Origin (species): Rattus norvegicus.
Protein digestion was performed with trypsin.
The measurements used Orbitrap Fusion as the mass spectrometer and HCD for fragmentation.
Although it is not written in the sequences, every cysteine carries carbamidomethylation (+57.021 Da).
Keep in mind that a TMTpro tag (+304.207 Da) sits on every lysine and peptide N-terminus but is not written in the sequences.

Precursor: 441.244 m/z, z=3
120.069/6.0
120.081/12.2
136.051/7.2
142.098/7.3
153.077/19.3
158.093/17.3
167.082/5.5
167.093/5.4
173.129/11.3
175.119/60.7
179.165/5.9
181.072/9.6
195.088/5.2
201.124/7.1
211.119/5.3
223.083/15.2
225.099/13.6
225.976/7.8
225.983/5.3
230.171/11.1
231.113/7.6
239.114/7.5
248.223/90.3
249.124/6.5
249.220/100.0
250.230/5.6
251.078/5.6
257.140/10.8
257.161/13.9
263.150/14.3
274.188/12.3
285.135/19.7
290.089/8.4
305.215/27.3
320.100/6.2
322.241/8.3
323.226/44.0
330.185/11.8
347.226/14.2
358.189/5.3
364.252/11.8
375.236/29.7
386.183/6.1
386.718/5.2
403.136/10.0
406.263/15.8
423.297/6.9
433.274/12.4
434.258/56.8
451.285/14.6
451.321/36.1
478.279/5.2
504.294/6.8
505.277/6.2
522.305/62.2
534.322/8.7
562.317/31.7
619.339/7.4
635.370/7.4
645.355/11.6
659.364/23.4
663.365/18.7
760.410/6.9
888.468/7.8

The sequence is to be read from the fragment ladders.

With m/z 441.244 and charge 3+, the precursor has a neutral mass of 1320.710 Da.

The y series goes from the C-terminus, and its starting value is water plus a proton (19.018):
y1 175.119: +156.101 = R
y2 274.188: +99.069 = V
y3 375.236: +101.048 = T
y4 522.305: +147.069 = F
y5 659.364: +137.059 = H
y6 760.410: +101.046 = T
y7 888.468: +128.058 = Q
Difference between MH+ and the last y ion: 433.25 = E with the terminal +304.21

b ions, from the N-terminus, starting at a proton (1.007):
b1 434.258: +433.251 = E with the terminal +304.21
b2 562.317: +128.059 = Q
b3 663.365: +101.048 = T

The matched peptide is EQTHFTVR, calculated mass 1320.711 Da.

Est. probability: 0.99
Fragment matches: {"120.081": "immonium F", "158.093": "y1-NH3", "175.119": "y1", "257.161": "y2-NH3", "274.188": "y2", "305.215": "whole tag", "330.185": "y5²⁺", "375.236": "y3", "386.183": "internal THF", "406.263": "a1", "434.258": "b1", "504.294": "y4-H2O", "505.277": "y4-NH3", "522.305": "y4", "534.322": "a2", "562.317": "b2", "635.370": "a3", "645.355": "b3-H2O", "659.364": "y5", "663.365": "b3", "760.410": "y6", "888.468": "y7"}